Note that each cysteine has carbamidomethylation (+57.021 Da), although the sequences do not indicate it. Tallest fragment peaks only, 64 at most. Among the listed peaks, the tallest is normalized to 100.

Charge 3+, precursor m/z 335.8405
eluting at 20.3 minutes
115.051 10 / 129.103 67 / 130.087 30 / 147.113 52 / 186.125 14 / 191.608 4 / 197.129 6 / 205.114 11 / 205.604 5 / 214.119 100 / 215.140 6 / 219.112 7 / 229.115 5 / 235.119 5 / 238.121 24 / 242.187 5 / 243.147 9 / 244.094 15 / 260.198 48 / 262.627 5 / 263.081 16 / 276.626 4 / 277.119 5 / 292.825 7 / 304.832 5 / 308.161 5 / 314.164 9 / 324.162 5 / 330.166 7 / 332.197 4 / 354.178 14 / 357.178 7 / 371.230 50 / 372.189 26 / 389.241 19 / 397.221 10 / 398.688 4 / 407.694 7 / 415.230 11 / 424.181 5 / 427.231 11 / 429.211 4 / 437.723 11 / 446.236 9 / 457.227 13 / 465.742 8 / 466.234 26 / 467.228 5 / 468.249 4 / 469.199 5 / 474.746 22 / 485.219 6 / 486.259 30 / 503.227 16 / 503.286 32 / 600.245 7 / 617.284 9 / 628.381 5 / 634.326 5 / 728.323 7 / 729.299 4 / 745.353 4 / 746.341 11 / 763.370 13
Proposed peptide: GGKEMNEIK (99%)
Molecular formula: C41H72N12O15S
From protein: WD repeat-containing protein 20 (WDR20, Q8TBZ3)
Precursor neutral mass: 1004.500 Da
Assignments: 147.113: y1, 260.198: y2, 389.241: y3, 503.286: y4, 634.326: y5, 763.370: y6, 446.236: y7^2+, 474.746: y8^2+, 115.051: b2, 243.147: b3, 372.189: b4, 503.227: b5, 129.103: y1-H2O, 130.087: y1-NH3, 242.187: y2-H2O, 371.230: y3-H2O, 486.259: y4-NH3, 745.353: y6-H2O, 746.341: y6-NH3, 437.723: y7-NH3^2+, 465.742: y8-H2O^2+, 466.234: y8-NH3^2+, 354.178: b4-H2O, 485.219: b5-H2O, 600.245: b6-NH3, 330.166: parent-NH3^3+, 186.125: internal GK, 244.094: internal NE, 357.178: internal NEI

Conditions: Organism of origin: Homo sapiens. Fragmentation was done with HCD.